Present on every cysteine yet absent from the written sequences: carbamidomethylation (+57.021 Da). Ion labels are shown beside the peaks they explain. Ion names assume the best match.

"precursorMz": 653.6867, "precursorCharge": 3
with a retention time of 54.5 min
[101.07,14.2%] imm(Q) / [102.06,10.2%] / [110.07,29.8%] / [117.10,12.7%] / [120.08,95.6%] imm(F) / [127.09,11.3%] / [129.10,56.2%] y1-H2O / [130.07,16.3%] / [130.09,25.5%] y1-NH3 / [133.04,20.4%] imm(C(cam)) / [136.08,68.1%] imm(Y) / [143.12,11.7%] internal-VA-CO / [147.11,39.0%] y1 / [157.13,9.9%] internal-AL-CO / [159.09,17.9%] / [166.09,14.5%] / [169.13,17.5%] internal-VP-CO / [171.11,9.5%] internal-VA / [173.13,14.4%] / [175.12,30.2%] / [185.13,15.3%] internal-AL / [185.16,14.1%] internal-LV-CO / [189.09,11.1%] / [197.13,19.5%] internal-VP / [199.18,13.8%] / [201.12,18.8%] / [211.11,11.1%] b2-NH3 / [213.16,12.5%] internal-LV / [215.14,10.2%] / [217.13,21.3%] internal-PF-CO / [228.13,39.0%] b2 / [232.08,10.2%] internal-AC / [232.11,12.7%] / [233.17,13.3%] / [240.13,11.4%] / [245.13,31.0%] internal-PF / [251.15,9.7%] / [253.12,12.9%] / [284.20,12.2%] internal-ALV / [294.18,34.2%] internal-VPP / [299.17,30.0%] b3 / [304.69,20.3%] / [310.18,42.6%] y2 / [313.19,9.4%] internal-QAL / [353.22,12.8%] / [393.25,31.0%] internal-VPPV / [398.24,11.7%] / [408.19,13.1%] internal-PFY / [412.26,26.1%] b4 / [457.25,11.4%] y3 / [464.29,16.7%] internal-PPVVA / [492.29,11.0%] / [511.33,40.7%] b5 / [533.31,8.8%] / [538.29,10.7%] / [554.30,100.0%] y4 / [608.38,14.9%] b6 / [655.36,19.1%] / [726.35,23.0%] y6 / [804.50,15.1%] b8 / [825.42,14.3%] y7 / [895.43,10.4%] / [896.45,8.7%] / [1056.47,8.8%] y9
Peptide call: VQALVPPVVACVGDPFYK (confidence 99%)
Modified residues: only the fixed ones
Monoisotopic mass: 1958.0336 Da
Bond coverage: 13 of 17
From protein: Cullin-associated NEDD8-dissociated protein 1 (CAND1, Q86VP6)
Position in protein: 517-534
Species: Homo sapiens
Order taken from the database: V1-Q2, P7-V8, A10-C11, G13-D14

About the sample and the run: The sample material stems from Homo sapiens. Recorded for this sample: material: ejaculated spermatozoa. Ion dissociation was performed by HCD.